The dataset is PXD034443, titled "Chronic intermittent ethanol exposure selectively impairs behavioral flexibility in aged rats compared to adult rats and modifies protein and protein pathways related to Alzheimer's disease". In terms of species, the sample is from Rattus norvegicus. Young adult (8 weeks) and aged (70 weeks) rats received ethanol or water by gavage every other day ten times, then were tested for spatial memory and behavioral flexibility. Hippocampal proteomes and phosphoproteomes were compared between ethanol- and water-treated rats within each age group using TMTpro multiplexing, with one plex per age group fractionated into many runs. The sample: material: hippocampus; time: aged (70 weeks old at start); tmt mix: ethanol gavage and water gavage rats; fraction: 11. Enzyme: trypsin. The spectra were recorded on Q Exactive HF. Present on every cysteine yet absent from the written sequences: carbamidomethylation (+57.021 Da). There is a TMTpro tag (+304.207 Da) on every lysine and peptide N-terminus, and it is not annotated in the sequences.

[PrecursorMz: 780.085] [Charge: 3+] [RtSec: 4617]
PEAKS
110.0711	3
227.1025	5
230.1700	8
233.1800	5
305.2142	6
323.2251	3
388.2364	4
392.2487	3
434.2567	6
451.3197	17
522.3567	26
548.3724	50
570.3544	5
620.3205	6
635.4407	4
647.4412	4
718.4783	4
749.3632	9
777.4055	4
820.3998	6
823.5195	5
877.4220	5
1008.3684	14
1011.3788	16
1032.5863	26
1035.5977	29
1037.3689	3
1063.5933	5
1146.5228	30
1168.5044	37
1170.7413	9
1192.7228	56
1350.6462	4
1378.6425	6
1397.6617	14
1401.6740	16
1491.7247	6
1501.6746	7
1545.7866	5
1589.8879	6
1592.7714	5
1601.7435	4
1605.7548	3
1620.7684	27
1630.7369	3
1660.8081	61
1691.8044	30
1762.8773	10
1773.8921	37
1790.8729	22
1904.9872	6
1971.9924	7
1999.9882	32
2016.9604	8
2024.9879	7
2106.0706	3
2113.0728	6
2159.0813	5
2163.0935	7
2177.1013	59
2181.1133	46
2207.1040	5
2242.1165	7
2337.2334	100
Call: EGEEAGPGDPLLEAVPK plus a sodium ion in place of a proton (+21.982 Da), site not determined
Est. probability: 0.90
Close rivals: n/a
Taxon: Rattus norvegicus
Explained peaks: {"548.3724": "y(2)", "1168.5044": "b(9)", "1691.8044": "b(14)", "1620.7684": "b(13)", "1790.8729": "b(15)", "451.3197": "y(1)", "1762.8773": "a(15)", "749.3632": "b(4)", "1170.7413": "y(8)", "305.2142": "intact tag", "820.3998": "b(5)", "1378.6425": "b(11)", "1589.8879": "y(13)", "434.2567": "b(1)", "620.3205": "b(3)", "1491.7247": "b(12)", "1904.9872": "y(16)", "877.4220": "b(6)", "1592.7714": "a(13)", "1350.6462": "a(11)", "647.4412": "y(3)", "718.4783": "y(4)"}